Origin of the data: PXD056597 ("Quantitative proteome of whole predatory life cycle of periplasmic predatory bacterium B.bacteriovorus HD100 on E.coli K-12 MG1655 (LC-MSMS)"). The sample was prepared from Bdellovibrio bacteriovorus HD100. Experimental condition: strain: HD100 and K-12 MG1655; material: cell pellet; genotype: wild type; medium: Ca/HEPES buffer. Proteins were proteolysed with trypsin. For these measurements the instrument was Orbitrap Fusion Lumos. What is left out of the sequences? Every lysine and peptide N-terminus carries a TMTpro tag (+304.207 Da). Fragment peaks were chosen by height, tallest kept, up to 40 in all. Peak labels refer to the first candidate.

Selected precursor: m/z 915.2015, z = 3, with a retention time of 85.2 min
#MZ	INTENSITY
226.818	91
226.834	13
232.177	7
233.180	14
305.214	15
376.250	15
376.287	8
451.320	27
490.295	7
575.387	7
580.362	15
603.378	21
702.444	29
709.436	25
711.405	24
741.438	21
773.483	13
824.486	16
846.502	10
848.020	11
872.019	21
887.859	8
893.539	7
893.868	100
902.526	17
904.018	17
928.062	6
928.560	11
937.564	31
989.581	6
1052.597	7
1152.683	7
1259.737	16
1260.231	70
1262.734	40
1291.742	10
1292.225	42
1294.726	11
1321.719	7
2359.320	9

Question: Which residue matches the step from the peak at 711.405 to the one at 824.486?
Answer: Difference 113.081, in line with leucine or isoleucine (L/I) (residue mass 113.084).

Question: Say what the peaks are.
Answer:
whole tag	305.21
b1	376.25
y1	451.32
b2	490.30
a3	575.39
y2	580.36
b3	603.38
b4	702.44
y3	711.41
b8²⁺	741.44
b5	773.48
y4	824.49
b10²⁺	846.50
y9²⁺	848.02
parent-CH4SO³⁺	893.87
b6	902.53
b11²⁺	904.02
y5	937.56
y6	1052.60
y8	1262.73

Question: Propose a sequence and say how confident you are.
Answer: ANLVAEM(+15.99)KPLDILMEK
Confidence in the match: 98%